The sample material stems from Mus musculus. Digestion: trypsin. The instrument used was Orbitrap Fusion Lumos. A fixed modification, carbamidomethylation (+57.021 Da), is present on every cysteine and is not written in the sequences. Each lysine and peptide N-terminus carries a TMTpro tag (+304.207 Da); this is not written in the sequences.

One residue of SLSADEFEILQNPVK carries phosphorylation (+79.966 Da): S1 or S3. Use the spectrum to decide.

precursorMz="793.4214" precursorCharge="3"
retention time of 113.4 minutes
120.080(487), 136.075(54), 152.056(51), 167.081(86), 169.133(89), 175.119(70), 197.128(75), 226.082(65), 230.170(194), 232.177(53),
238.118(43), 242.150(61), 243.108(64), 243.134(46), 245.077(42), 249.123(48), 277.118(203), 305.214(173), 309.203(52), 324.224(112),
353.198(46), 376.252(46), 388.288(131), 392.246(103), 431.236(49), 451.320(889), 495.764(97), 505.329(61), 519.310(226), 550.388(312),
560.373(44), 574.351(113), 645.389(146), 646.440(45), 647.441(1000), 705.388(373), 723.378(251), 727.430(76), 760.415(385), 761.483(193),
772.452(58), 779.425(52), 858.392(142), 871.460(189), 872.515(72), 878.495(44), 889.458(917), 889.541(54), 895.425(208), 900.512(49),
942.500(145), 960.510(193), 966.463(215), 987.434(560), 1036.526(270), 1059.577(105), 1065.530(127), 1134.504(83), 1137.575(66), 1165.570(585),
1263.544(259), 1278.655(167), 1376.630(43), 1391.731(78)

It sits on S3: SLS[Phospho]ADEFEILQNPVK. A modification at S3 accounts for b1 at 392.246 and b2 at 505.329, whereas one at S1 does not.

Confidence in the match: confident, 99%
Assignments: 451.320 = y1 | 550.388 = y2 | 647.441 = y3 | 324.224 = y3^2+ | 761.483 = y4 | 889.541 = y5 | 392.246 = b1 | 505.329 = b2 | 858.392 = b5 | 987.434 = b6 | 1134.504 = b7 | 1263.544 = b8 | 1376.630 = b9 | 872.515 = y5-17 | 574.351 = b3-98 | 645.389 = b4-98 | 760.415 = b5-98 | 889.458 = b6-98 | 1036.526 = b7-98 | 1165.570 = b8-98 | 1278.655 = b9-98 | 1391.731 = b10-98 | 169.133 = internal-PV-28 | 197.128 = internal-PV | 242.150 = internal-LQ | 243.108 = internal-QN | 243.134 = internal-EI | 245.077 = internal-DE | 249.123 = internal-EF-28 | 277.118 = internal-EF | 120.080 = imm F | 305.214 = cleaved tag